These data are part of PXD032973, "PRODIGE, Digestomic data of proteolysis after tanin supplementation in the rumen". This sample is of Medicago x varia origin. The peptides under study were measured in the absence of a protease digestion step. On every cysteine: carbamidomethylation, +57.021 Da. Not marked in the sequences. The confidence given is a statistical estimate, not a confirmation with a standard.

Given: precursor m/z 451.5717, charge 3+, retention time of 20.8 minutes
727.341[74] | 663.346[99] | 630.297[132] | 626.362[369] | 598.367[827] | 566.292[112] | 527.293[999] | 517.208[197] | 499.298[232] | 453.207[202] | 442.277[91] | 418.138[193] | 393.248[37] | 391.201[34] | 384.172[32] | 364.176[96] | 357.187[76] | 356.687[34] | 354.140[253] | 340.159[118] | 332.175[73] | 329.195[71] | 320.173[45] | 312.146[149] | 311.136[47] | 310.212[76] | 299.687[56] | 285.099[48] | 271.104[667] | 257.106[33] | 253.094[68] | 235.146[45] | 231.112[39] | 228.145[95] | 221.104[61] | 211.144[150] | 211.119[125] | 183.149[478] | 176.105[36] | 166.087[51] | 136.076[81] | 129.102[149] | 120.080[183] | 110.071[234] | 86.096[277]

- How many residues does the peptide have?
  12 residues in total.

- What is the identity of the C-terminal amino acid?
  D, that is, aspartate.

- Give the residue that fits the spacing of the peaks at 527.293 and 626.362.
  Measured gap 99.069 versus residue mass 99.068: a match to valine (V).

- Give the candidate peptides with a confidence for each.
  ARELGVPIVM[+15.9949]HD [99%]

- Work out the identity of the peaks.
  [(86.096, "imm L/I"), (110.071, "imm H"), (183.149, "internal-PI-CO"), (211.119, "b_2-NH3"), (211.144, "internal-PI"), (228.145, "b_2"), (253.094, "y_2-H2O"), (257.106, "internal-M[+15.9949]H-CO"), (271.104, "y_2"), (285.099, "internal-M[+15.9949]H"), (310.212, "internal-VPI"), (329.195, "a_3"), (332.175, "y_6-CH4SO^2"), (340.159, "b_3-NH3"), (354.140, "y_3-CH4SO"), (357.187, "b_3"), (364.176, "y_6^2"), (384.172, "internal-VM[+15.9949]H"), (418.138, "y_3"), (453.207, "y_4-CH4SO"), (499.298, "a_5"), (517.208, "y_4"), (527.293, "b_5"), (566.292, "y_5-CH4SO"), (598.367, "a_6"), (626.362, "b_6"), (630.297, "y_5"), (663.346, "y_6-CH4SO"), (727.341, "y_6")]

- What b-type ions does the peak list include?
  b2, b3, b5 and b6.